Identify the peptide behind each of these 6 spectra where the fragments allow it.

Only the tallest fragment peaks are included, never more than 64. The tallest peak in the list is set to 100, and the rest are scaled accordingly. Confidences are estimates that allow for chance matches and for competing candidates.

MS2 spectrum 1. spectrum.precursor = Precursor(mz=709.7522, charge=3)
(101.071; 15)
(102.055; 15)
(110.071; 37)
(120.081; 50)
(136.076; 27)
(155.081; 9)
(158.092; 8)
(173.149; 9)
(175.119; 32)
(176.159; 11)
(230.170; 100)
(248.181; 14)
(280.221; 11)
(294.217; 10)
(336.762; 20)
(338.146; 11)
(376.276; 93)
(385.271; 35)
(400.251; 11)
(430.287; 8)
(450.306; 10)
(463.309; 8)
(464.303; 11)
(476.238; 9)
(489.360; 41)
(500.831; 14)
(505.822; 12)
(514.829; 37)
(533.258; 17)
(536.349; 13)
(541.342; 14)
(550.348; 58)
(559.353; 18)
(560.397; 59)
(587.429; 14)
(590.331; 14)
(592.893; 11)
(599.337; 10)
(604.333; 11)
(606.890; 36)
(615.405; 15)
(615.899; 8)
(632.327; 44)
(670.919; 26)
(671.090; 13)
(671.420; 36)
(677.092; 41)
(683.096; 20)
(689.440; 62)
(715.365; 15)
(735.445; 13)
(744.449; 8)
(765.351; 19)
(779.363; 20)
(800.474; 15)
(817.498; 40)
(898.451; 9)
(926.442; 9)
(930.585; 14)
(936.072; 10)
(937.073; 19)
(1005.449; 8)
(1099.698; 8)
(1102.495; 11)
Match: [TMT6plex]-K[TMT6plex]IS[Phospho]GTTALQEALK[TMT6plex] (very likely, 95%)
Theoretical neutral mass: 2126.2321 Da; Explained intensity: 57%; Bond coverage: 7 of 12; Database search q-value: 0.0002
Explained peaks:
(101.071; 15) immonium Q
(102.055; 15) immonium E
(110.071; 37) n/a
(120.081; 50) n/a
(136.076; 27) n/a
(155.081; 9) n/a
(158.092; 8) n/a
(173.149; 9) n/a
(175.119; 32) n/a
(176.159; 11) n/a
(230.170; 100) whole tag
(248.181; 14) n/a
(280.221; 11) n/a
(294.217; 10) b1^2+
(336.762; 20) n/a
(338.146; 11) n/a
(376.276; 93) y1
(385.271; 35) b3-H3PO4^2+
(400.251; 11) y5-H2O^2+
(430.287; 8) n/a
(450.306; 10) n/a
(463.309; 8) n/a
(464.303; 11) b5-H3PO4^2+
(476.238; 9) n/a
(489.360; 41) y2
(500.831; 14) n/a
(505.822; 12) n/a
(514.829; 37) b6-H3PO4^2+
(533.258; 17) n/a
(536.349; 13) n/a
(541.342; 14) n/a
(550.348; 58) b7-H3PO4^2+
(559.353; 18) n/a
(560.397; 59) y3
(587.429; 14) b1
(590.331; 14) b7-H2O^2+
(592.893; 11) n/a
(599.337; 10) b7^2+
(604.333; 11) n/a
(606.890; 36) b8-H3PO4^2+
(615.405; 15) n/a
(615.899; 8) n/a
(632.327; 44) n/a
(670.919; 26) b9-H3PO4^2+
(671.090; 13) n/a
(671.420; 36) b9-H3PO4^2+ M+1
(677.092; 41) precursor-H3PO4^3+
(683.096; 20) n/a
(689.440; 62) y4
(715.365; 15) n/a
(735.445; 13) b10-H3PO4^2+
(744.449; 8) n/a
(765.351; 19) n/a
(779.363; 20) n/a
(800.474; 15) y5-NH3
(817.498; 40) y5
(898.451; 9) n/a
(926.442; 9) n/a
(930.585; 14) y6
(936.072; 10) n/a
(937.073; 19) n/a
(1005.449; 8) n/a
(1099.698; 8) b7-H3PO4
(1102.495; 11) n/a

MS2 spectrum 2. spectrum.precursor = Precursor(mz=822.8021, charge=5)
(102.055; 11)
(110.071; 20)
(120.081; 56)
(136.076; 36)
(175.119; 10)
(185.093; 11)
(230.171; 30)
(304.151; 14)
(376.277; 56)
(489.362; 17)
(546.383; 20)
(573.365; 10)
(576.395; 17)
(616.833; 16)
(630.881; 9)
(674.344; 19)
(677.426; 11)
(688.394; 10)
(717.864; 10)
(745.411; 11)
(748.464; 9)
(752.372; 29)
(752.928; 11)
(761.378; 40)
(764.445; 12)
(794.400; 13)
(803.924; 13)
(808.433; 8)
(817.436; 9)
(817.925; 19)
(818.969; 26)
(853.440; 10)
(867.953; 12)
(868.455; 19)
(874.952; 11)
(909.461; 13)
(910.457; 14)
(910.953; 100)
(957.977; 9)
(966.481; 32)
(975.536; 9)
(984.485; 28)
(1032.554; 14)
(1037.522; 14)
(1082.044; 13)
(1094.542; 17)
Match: [TMT6plex]-TEENK[TMT6plex]GDDSSIADFLNS[Phospho]DEEDDRVSVQSLK[TMT6plex] (near certain, 99%)
Theoretical neutral mass: 4108.9570 Da; Explained intensity: 62%; Bond coverage: 16 of 29; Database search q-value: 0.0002
Explained peaks:
(102.055; 11) immonium E
(110.071; 20) n/a
(120.081; 56) immonium F
(136.076; 36) n/a
(175.119; 10) n/a
(185.093; 11) n/a
(230.171; 30) whole tag
(304.151; 14) n/a
(376.277; 56) y1
(489.362; 17) y2
(546.383; 20) n/a
(573.365; 10) y8^2+
(576.395; 17) y3
(616.833; 16) b7^2+
(630.881; 9) y9^2+
(674.344; 19) b8^2+
(677.426; 11) n/a
(688.394; 10) y10^2+
(717.864; 10) b9^2+
(745.411; 11) n/a
(748.464; 9) n/a
(752.372; 29) b10-H2O^2+
(752.928; 11) n/a
(761.378; 40) b10^2+
(764.445; 12) n/a
(794.400; 13) n/a
(803.924; 13) n/a
(808.433; 8) y12-H2O^2+
(817.436; 9) y12^2+
(817.925; 19) b11^2+
(818.969; 26) n/a
(853.440; 10) b12^2+
(867.953; 12) n/a
(868.455; 19) n/a
(874.952; 11) y13^2+
(909.461; 13) y14-H3PO4^2+
(910.457; 14) n/a
(910.953; 100) b13^2+
(957.977; 9) n/a
(966.481; 32) y15-H3PO4^2+
(975.536; 9) n/a
(984.485; 28) b14^2+
(1032.554; 14) n/a
(1037.522; 14) n/a
(1082.044; 13) n/a
(1094.542; 17) n/a

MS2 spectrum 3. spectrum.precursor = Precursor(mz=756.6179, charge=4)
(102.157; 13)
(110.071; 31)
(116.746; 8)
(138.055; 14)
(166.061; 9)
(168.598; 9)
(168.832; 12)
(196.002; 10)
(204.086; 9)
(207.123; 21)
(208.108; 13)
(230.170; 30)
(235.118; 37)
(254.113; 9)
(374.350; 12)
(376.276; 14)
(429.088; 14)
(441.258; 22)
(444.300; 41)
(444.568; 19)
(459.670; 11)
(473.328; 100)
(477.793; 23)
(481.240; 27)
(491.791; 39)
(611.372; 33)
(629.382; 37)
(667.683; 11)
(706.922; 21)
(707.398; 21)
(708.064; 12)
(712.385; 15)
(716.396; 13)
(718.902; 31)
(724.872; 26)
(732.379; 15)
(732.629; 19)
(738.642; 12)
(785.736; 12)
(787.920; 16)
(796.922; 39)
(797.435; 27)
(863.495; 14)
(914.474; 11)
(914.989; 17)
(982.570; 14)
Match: [TMT6plex]-EEK[TMT6plex]HPASAQSS[Phospho]PSSTPHSS[Phospho]PK[TMT6plex] (toss-up, 60%); [TMT6plex]-EEK[TMT6plex]HPASAQSS[Phospho]PSSTPHS[Phospho]SPK[TMT6plex] (long shot, 5%); [TMT6plex]-EEK[TMT6plex]HPASAQSSPSST[Phospho]PHSS[Phospho]PK[TMT6plex] (long shot, 5%); [TMT6plex]-EEK[TMT6plex]HPASAQS[Phospho]SPSSTPHSS[Phospho]PK[TMT6plex] (long shot, 5%)
Explained peaks (best match):
(102.157; 13) n/a
(110.071; 31) immonium H
(116.746; 8) n/a
(138.055; 14) n/a
(166.061; 9) n/a
(168.598; 9) n/a
(168.832; 12) n/a
(196.002; 10) n/a
(204.086; 9) n/a
(207.123; 21) n/a
(208.108; 13) n/a
(230.170; 30) whole tag
(235.118; 37) n/a
(254.113; 9) n/a
(374.350; 12) n/a
(376.276; 14) y1
(429.088; 14) n/a
(441.258; 22) n/a
(444.300; 41) n/a
(444.568; 19) n/a
(459.670; 11) n/a
(473.328; 100) y2
(477.793; 23) n/a
(481.240; 27) y6^2+
(491.791; 39) b4^2+
(611.372; 33) n/a
(629.382; 37) y4-H3PO4
(667.683; 11) n/a
(706.922; 21) n/a
(707.398; 21) n/a
(708.064; 12) n/a
(712.385; 15) n/a
(716.396; 13) n/a
(718.902; 31) b9^2+
(724.872; 26) n/a
(732.379; 15) n/a
(732.629; 19) n/a
(738.642; 12) n/a
(785.736; 12) n/a
(787.920; 16) n/a
(796.922; 39) b11-H3PO4^2+
(797.435; 27) n/a
(863.495; 14) y6-H3PO4
(914.474; 11) n/a
(914.989; 17) n/a
(982.570; 14) b4

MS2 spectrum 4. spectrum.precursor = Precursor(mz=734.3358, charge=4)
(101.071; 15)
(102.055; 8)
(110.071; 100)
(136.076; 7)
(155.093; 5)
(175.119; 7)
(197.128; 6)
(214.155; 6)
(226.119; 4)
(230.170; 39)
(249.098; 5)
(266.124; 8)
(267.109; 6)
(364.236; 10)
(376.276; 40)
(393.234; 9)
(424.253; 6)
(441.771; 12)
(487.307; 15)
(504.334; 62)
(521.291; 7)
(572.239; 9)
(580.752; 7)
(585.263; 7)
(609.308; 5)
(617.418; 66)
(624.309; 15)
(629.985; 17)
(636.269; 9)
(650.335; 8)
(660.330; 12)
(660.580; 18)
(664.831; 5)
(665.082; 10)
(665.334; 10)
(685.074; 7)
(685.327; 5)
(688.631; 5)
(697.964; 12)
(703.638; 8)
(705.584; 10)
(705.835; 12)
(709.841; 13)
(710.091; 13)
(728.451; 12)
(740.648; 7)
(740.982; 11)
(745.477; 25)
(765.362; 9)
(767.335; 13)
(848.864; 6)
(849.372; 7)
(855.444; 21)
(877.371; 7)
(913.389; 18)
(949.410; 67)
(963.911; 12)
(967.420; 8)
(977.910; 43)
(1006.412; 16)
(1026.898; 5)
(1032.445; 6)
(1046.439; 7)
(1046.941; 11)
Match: [TMT6plex]-YQEDSDPERS[Phospho]DYEEHQLQK[TMT6plex] (toss-up, 60%); [TMT6plex]-YQEDS[Phospho]DPERSDYEEHQLQK[TMT6plex] (long shot, 35%)
Protein match: RNA demethylase ALKBH5 (Alkbh5, D3ZKD3)
Explained peaks (best match):
(101.071; 15) immonium Q
(102.055; 8) immonium E
(110.071; 100) immonium H
(136.076; 7) immonium Y
(155.093; 5) n/a
(175.119; 7) n/a
(197.128; 6) n/a
(214.155; 6) n/a
(226.119; 4) n/a
(230.170; 39) whole tag
(249.098; 5) internal EH-H2O
(266.124; 8) internal HQ
(267.109; 6) internal EH
(364.236; 10) n/a
(376.276; 40) y1
(393.234; 9) b1
(424.253; 6) n/a
(441.771; 12) y5^2+
(487.307; 15) y2-NH3
(504.334; 62) y2
(521.291; 7) b2
(572.239; 9) n/a
(580.752; 7) n/a
(585.263; 7) n/a
(609.308; 5) n/a
(617.418; 66) y3
(624.309; 15) n/a
(629.985; 17) n/a
(636.269; 9) n/a
(650.335; 8) b3
(660.330; 12) n/a
(660.580; 18) n/a
(664.831; 5) n/a
(665.082; 10) n/a
(665.334; 10) n/a
(685.074; 7) n/a
(685.327; 5) n/a
(688.631; 5) n/a
(697.964; 12) n/a
(703.638; 8) n/a
(705.584; 10) n/a
(705.835; 12) n/a
(709.841; 13) precursor-H3PO4^4+
(710.091; 13) precursor-H3PO4^4+ M+1
(728.451; 12) y4-NH3
(740.648; 7) n/a
(740.982; 11) n/a
(745.477; 25) y4
(765.362; 9) b4
(767.335; 13) b11-H3PO4^2+
(848.864; 6) b12-H3PO4^2+
(849.372; 7) b12-H3PO4^2+ M+1
(855.444; 21) n/a
(877.371; 7) n/a
(913.389; 18) b13-H3PO4^2+
(949.410; 67) b6-H2O
(963.911; 12) n/a
(967.420; 8) b6
(977.910; 43) b14-H3PO4^2+
(1006.412; 16) n/a
(1026.898; 5) b14^2+
(1032.445; 6) n/a
(1046.439; 7) b15-H3PO4^2+
(1046.941; 11) b15-H3PO4^2+ M+1

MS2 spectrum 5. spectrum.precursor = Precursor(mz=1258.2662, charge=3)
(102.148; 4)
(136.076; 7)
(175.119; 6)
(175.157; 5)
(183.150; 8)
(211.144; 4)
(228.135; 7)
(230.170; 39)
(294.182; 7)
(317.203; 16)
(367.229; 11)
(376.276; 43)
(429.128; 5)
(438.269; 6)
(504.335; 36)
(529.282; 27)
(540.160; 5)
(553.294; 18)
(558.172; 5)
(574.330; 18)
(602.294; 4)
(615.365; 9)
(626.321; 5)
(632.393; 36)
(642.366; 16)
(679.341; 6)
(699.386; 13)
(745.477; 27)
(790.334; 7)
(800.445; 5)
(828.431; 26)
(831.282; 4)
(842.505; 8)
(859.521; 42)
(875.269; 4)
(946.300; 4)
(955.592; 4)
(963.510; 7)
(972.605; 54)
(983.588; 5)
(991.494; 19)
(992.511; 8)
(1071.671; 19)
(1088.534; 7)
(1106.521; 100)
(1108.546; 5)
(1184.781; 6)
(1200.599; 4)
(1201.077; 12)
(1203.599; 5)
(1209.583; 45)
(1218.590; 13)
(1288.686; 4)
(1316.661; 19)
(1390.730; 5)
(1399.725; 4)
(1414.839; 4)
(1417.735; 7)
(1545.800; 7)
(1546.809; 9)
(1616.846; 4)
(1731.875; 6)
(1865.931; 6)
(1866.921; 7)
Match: [TMT6plex]-SPDLGEYDPLTQADSDES[Phospho]EDDLVLNLQQK[TMT6plex] (toss-up, 40%); [TMT6plex]-SPDLGEYDPLTQADS[Phospho]DESEDDLVLNLQQK[TMT6plex] (toss-up, 40%); [TMT6plex]-SPDLGEYDPLT[Phospho]QADSDESEDDLVLNLQQK[TMT6plex] (long shot, 15%)
Protein match: Protein FAM234B (Fam234b, D3ZWJ9)
Explained peaks (best match):
(102.148; 4) n/a
(136.076; 7) immonium Y
(175.119; 6) n/a
(175.157; 5) n/a
(183.150; 8) internal PL-CO
(211.144; 4) internal PL
(228.135; 7) internal LN
(230.170; 39) whole tag
(294.182; 7) n/a
(317.203; 16) b1
(367.229; 11) n/a
(376.276; 43) y1
(429.128; 5) n/a
(438.269; 6) n/a
(504.335; 36) y2
(529.282; 27) b3
(540.160; 5) n/a
(553.294; 18) n/a
(558.172; 5) n/a
(574.330; 18) n/a
(602.294; 4) n/a
(615.365; 9) y3-NH3
(626.321; 5) n/a
(632.393; 36) y3
(642.366; 16) b4
(679.341; 6) n/a
(699.386; 13) b5
(745.477; 27) y4
(790.334; 7) n/a
(800.445; 5) n/a
(828.431; 26) b6
(831.282; 4) n/a
(842.505; 8) n/a
(859.521; 42) y5
(875.269; 4) n/a
(946.300; 4) n/a
(955.592; 4) n/a
(963.510; 7) n/a
(972.605; 54) y6
(983.588; 5) n/a
(991.494; 19) b7
(992.511; 8) n/a
(1071.671; 19) y7
(1088.534; 7) n/a
(1106.521; 100) b8
(1108.546; 5) n/a
(1184.781; 6) n/a
(1200.599; 4) n/a
(1201.077; 12) n/a
(1203.599; 5) n/a
(1209.583; 45) n/a
(1218.590; 13) n/a
(1288.686; 4) n/a
(1316.661; 19) b10
(1390.730; 5) n/a
(1399.725; 4) n/a
(1414.839; 4) n/a
(1417.735; 7) n/a
(1545.800; 7) n/a
(1546.809; 9) n/a
(1616.846; 4) n/a
(1731.875; 6) n/a
(1865.931; 6) n/a
(1866.921; 7) n/a

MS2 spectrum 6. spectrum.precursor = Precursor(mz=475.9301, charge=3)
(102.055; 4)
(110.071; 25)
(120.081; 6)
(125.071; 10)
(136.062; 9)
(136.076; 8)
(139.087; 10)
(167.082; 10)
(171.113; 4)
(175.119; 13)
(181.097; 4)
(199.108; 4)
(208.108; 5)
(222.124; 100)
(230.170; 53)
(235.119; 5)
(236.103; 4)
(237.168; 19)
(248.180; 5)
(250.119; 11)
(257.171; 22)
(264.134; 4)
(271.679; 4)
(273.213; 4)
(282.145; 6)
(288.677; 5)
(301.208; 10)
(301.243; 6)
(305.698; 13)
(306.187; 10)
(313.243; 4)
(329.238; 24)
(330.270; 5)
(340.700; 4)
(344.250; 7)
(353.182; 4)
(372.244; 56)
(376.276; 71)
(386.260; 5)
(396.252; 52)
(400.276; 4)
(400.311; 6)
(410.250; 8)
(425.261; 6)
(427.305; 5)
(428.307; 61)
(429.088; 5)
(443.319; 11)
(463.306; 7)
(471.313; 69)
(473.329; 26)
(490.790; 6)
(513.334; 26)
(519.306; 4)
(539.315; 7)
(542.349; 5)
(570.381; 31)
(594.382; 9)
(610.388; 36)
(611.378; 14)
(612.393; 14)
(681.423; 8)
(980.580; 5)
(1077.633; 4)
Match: [TMT6plex]-VVPSSSS[Phospho]PK[TMT6plex] (very likely, 95%)
Theoretical neutral mass: 1424.7682 Da; Explained intensity: 30%; Bond coverage: 5 of 8
Explained peaks:
(102.055; 4) n/a
(110.071; 25) n/a
(120.081; 6) n/a
(125.071; 10) n/a
(136.062; 9) n/a
(136.076; 8) n/a
(139.087; 10) n/a
(167.082; 10) n/a
(171.113; 4) n/a
(175.119; 13) n/a
(181.097; 4) n/a
(199.108; 4) n/a
(208.108; 5) n/a
(222.124; 100) n/a
(230.170; 53) whole tag
(235.119; 5) n/a
(236.103; 4) n/a
(237.168; 19) y2^2+
(248.180; 5) n/a
(250.119; 11) n/a
(257.171; 22) n/a
(264.134; 4) n/a
(271.679; 4) y3-H3PO4^2+
(273.213; 4) n/a
(282.145; 6) n/a
(288.677; 5) n/a
(301.208; 10) n/a
(301.243; 6) a1
(305.698; 13) n/a
(306.187; 10) n/a
(313.243; 4) n/a
(329.238; 24) b1
(330.270; 5) n/a
(340.700; 4) n/a
(344.250; 7) n/a
(353.182; 4) n/a
(372.244; 56) n/a
(376.276; 71) y1
(386.260; 5) n/a
(396.252; 52) n/a
(400.276; 4) n/a
(400.311; 6) a2
(410.250; 8) n/a
(425.261; 6) n/a
(427.305; 5) n/a
(428.307; 61) b2
(429.088; 5) n/a
(443.319; 11) n/a
(463.306; 7) n/a
(471.313; 69) n/a
(473.329; 26) y2
(490.790; 6) n/a
(513.334; 26) n/a
(519.306; 4) n/a
(539.315; 7) n/a
(542.349; 5) y3-H3PO4
(570.381; 31) n/a
(594.382; 9) b4-H2O
(610.388; 36) n/a
(611.378; 14) n/a
(612.393; 14) b4
(681.423; 8) n/a
(980.580; 5) n/a
(1077.633; 4) n/a

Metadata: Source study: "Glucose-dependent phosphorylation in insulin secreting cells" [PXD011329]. Organism(s): Rattus norvegicus. enzyme=trypsin. The mass spectrometer used for acquisition was LTQ Orbitrap Elite.